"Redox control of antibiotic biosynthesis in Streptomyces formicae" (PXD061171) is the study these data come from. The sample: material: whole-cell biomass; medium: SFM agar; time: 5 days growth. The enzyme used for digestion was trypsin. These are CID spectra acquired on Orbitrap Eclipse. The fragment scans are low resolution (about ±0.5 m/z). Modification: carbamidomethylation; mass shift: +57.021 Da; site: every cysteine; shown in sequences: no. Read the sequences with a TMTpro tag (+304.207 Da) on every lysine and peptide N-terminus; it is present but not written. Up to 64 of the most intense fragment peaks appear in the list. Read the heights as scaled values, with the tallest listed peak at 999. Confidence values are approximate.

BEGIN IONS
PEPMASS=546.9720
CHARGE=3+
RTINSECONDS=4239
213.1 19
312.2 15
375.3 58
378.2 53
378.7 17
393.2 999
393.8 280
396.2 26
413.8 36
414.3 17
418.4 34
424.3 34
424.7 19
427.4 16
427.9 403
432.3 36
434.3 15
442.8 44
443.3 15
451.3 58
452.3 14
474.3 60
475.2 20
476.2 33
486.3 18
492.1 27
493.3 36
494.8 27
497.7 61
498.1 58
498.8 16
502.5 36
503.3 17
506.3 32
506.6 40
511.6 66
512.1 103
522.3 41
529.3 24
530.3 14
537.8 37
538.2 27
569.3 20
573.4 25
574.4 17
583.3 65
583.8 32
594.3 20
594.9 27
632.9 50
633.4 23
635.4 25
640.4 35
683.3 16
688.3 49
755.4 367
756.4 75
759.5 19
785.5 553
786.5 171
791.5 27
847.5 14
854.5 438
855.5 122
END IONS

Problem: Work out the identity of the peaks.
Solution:
375.3 y3 +TVR
474.3 y4 +V
573.4 y5 +V
688.3 y6 +D
785.5 y7 +P
393.2 y7++
442.8 y8++ +V
569.3 b2 +YT
640.4 b3 +A
755.4 b4 +D
854.5 b5 +V
427.9 b5++
632.9 b9++
475.2 y4 M+1
756.4 b4 M+1
786.5 y7 M+1
855.5 b5 M+1

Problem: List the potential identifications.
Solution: {"YTADVPDVVTVR": "very strong"}

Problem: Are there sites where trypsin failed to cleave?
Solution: None were missed.

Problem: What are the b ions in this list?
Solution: b2, b3, b4, b5 and b9.

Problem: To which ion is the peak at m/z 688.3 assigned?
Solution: The signal at m/z 688.3 is annotated y6: the last 6 residues (DVVTVR), charge 1+.

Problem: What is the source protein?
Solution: DeoR-family transcriptional regulator (KY5_1439c, A0A291Q4N6), residues 229 to 240.